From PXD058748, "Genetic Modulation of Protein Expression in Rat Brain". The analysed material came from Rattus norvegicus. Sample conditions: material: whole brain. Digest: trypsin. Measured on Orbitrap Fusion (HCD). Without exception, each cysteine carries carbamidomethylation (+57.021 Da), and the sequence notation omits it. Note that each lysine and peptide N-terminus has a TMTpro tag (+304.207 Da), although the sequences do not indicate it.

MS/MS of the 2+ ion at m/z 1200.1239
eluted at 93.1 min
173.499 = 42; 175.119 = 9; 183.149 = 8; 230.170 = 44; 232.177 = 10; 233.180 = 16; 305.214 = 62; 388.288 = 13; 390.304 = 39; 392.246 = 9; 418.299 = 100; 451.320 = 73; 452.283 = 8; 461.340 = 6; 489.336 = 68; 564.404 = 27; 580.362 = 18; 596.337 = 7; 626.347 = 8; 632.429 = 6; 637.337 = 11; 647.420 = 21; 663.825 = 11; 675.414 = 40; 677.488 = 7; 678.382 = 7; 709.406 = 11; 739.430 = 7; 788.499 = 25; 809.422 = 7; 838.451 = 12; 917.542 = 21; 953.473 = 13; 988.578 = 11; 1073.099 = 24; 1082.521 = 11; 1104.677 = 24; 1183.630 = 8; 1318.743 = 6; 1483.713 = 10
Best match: LAWLEASEIEDEEEK (99%)
Molecular formula: C94[13C]14H169N19[15N]4O37
Share of listed intensity explained: 62%
Peak annotations: y(1)+ = 451.32, y(2)+ = 580.36, y(3)+ = 709.41, y(4)+ = 838.45, y(5)+ = 953.47, y(6)+ = 1082.52, b(1)+ = 418.30, b(2)+ = 489.34, b(3)+ = 675.41, b(4)+ = 788.50, b(5)+ = 917.54, b(6)+ = 988.58, a(1)+ = 390.30, a(2)+ = 461.34, a(3)+ = 647.42, cleaved tag = 305.21